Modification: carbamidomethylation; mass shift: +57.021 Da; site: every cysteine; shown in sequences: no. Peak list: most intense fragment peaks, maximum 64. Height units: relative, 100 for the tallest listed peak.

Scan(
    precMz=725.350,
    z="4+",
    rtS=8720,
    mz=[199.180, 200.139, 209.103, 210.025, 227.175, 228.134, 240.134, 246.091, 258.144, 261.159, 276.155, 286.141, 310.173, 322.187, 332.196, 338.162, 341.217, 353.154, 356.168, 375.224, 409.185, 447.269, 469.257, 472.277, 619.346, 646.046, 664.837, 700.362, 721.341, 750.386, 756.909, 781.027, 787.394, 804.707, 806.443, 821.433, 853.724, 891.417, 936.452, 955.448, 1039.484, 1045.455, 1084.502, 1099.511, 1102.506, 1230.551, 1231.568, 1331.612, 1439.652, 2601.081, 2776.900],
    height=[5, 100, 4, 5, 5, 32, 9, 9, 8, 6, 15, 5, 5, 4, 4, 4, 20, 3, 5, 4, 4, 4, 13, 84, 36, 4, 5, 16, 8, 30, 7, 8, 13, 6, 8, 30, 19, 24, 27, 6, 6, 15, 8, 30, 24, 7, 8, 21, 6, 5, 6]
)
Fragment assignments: 199.180 int. LL-28; 200.139 a2; 209.103 int. AH; 227.175 int. LL; 228.134 b2; 258.144 y2-18; 261.159 int. LF; 276.155 y2; 310.173 y5^2; 322.187 int. AHL; 332.196 int. LFA; 341.217 b3; 375.224 y3; 469.257 int. LFAH; 472.277 y4; 619.346 y5; 721.341 y12-18^2; 750.386 y6; 821.433 y7; 891.417 b15-18^2; 936.452 y8; 1039.484 b17^2; 1045.455 y17^2; 1099.511 y9; 1230.551 y10; 1331.612 y11
Call: NLLFAHLEEDEQKTMYDAMFPVEK
How sure: 99%
Runners-up: none found
Mods: none; Elemental formula: C130H196N30O41S2; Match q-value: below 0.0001; From protein: cAMP-dependent protein kinase regulatory subunit (kin-2, P30625); Position in protein: 120-143; Precursor neutral mass: 2897.371 Da

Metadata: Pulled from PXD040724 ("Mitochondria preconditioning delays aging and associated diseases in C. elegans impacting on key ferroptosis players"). Biological source: Caenorhabditis elegans. The study asks whether mild iron depletion, through frataxin silencing or the iron chelator bipyridine, protects C. elegans against hypoxia-, age- and proteotoxicity-induced neuromuscular decline, possibly by counteracting ferroptosis. Proteomics of worm lysates was used to examine the mechanism. About 4000 worms per sample lysed with a TissueLyser II, in-solution tryptic digestion, micro-SPE clean-up, LC-MS/MS on a Q Exactive. Protein cleavage by trypsin. Acquisition instrument: Q Exactive.